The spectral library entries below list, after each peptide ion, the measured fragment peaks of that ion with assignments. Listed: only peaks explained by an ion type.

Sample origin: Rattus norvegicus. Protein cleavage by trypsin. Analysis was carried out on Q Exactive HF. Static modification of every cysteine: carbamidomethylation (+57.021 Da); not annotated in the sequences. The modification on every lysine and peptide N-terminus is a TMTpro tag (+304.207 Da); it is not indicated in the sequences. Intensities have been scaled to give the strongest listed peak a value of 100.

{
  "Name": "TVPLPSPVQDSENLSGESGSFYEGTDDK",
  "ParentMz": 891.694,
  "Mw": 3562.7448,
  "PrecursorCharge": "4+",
  "peak_list": {"120.08": [20, "immonium F"],"136.08": [16, "immonium Y"],"185.09": [4, "PS internal"],"293.11": [5, "YE internal"],"305.21": [4, "intact tag"],"325.19": [7, "PVQ internal"],"381.21": [5, "PSPV internal"],"440.21": [6, "PVQD internal"],"451.32": [25, "y1"],"487.32": [6, "b2-H2O"],"505.33": [56, "b2"],"566.35": [23, "y2"],"602.38": [9, "b3"],"624.30": [5, "PSPVQD internal"],"681.37": [26, "y3"],"687.47": [16, "a4"],"715.47": [100, "b4"],"782.42": [14, "y4"],"821.43": [14, "y5-H2O"],"839.44": [53, "y5"],"871.56": [4, "a6"],"881.54": [14, "b6-H2O"],"899.55": [43, "b6"],"950.48": [11, "y6-H2O"],"968.49": [23, "y6"],"1095.67": [14, "b8"],"1113.54": [7, "y7-H2O"],"1131.55": [19, "y7"],"1223.73": [5, "b9"],"1278.62": [6, "y8"]}
}
Probability: 99%

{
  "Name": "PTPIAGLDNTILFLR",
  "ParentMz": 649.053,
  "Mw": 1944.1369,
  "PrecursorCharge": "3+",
  "peak_list": {"120.08": [75, "immonium F"],"175.12": [21, "y1"],"216.10": [14, "NT internal"],"305.21": [18, "intact tag"],"435.27": [16, "y3"],"485.30": [50, "b2-H2O"],"503.31": [100, "b2"],"548.35": [31, "y4"],"572.37": [12, "a3"],"582.36": [22, "b3-H2O"],"600.37": [16, "b3"],"661.44": [29, "y5"],"685.46": [17, "a4"],"713.45": [53, "b4"],"762.49": [20, "y6"],"784.49": [28, "b5"],"841.51": [46, "b6"],"876.53": [41, "y7"],"974.53": [17, "y8-NH3"],"991.56": [63, "y8"],"1161.66": [42, "y10"],"1232.70": [35, "y11"]}
}
Probability: 99%

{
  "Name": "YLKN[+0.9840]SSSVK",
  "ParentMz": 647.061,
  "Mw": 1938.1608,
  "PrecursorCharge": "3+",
  "peak_list": {"305.21": [21, "intact tag"],"451.32": [38, "y1"],"468.28": [30, "b1"],"581.36": [16, "b2"],"724.45": [14, "y4"],"811.48": [100, "y5"],"926.51": [46, "y6"],"1013.66": [21, "b3"],"1128.69": [90, "b4"],"1358.81": [11, "y7"],"1389.79": [10, "b7"],"1471.90": [17, "y8"],"1488.85": [14, "b8"]}
}
Probability: 99%

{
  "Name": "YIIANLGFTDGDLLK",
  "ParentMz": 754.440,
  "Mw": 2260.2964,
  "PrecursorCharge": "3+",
  "peak_list": {"120.08": [56, "immonium F"],"136.08": [7, "immonium Y"],"186.09": [7, "AN internal"],"305.21": [8, "intact tag"],"389.13": [10, "TDGD internal"],"451.32": [100, "y1"],"468.28": [20, "b1"],"564.40": [60, "y2"],"581.36": [47, "b2"],"677.49": [20, "y3"],"694.45": [62, "b3"],"748.43": [7, "p-H2O³⁺"],"765.48": [59, "b4"],"792.52": [7, "y4"],"849.54": [14, "y5"],"851.53": [7, "a5"],"879.53": [79, "b5"],"964.56": [10, "y6"],"992.61": [34, "b6"],"1032.61": [11, "b7-NH3"],"1049.63": [39, "b7"],"1065.61": [12, "y7"],"1196.70": [7, "b8"]}
}
Probability: 99%